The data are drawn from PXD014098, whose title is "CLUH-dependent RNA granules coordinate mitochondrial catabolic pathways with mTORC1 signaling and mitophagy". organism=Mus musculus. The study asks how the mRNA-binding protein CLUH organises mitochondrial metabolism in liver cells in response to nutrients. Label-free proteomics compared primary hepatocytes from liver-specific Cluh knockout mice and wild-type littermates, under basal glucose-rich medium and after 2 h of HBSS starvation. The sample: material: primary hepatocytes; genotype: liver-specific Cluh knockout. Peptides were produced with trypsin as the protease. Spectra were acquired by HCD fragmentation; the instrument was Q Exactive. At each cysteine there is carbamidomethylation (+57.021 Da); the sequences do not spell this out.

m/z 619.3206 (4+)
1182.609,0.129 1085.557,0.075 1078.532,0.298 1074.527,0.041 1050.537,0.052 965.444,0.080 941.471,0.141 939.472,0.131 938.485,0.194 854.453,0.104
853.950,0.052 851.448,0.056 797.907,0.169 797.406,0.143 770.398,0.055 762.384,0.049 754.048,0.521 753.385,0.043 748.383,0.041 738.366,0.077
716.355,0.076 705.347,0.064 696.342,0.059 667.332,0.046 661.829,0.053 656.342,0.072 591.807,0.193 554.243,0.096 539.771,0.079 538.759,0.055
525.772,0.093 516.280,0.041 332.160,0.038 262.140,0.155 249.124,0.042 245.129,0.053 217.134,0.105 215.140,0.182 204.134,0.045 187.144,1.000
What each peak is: a2 at 187.144 | b2 at 215.140 | int PF-CO at 217.134 | int PF at 245.129 | y2 at 262.140 | int PFS at 332.160 | int PFSLA at 516.280 | y4 at 554.243 | y10²⁺ at 591.807 | y5 at 667.332 | y18³⁺ at 716.355 | y6 at 738.366 | y19³⁺ at 754.048 | y7 at 851.448 | y8 at 938.485 | y9 at 1085.557 | y10 at 1182.609
Top hit: TILEDENRLAHPFSLAIYEDK [confident]
Modified residues: none | Chemical formula: C111H172N28O36 | Calculated monoisotopic mass: 2473.2489 Da | Precursor error: +1.8 ppm | Protein match: Low-density lipoprotein receptor (Ldlr, P35951) | Order not fixed by the main ion series: T1-I2, E4-H11, Y18-E19, D20-K21